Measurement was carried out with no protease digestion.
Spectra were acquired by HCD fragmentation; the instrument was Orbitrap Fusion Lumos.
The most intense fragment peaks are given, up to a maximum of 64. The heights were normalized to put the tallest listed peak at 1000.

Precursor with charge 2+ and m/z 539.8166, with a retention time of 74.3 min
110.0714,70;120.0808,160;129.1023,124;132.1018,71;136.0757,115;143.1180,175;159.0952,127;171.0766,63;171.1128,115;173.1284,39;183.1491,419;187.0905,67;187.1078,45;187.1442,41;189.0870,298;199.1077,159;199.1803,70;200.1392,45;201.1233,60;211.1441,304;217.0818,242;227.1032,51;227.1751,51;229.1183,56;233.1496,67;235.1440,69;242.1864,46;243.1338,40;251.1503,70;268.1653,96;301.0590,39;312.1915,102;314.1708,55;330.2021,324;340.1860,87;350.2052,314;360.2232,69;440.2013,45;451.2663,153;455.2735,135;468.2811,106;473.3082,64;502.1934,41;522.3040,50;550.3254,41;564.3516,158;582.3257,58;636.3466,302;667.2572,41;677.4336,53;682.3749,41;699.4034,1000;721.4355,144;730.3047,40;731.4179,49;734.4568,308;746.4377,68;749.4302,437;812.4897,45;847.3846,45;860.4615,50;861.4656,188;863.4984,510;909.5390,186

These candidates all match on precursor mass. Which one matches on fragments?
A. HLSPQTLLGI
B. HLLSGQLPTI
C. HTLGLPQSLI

Candidate B. b and y ions that find a matching peak: 2 for A, 7 for B and 2 for C.

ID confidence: 99%
Marked peaks: 132.10 (y1 +I), 233.15 (y2 +T), 330.20 (y3 +P), 251.15 (b2 +HL), 451.27 (b4 +LS), 636.35 (b6 +GQ), 749.43 (b7 +L), 312.19 (y3-18), 731.42 (b7-18), 721.44 (a7), 110.07 (immonium H)
Probably mixed in: SEEGLLRLY (2+, m/z 540.29): 217.08 (b2), 564.35 (y4), 677.43 (y5), 734.46 (y6), 863.50 (y7)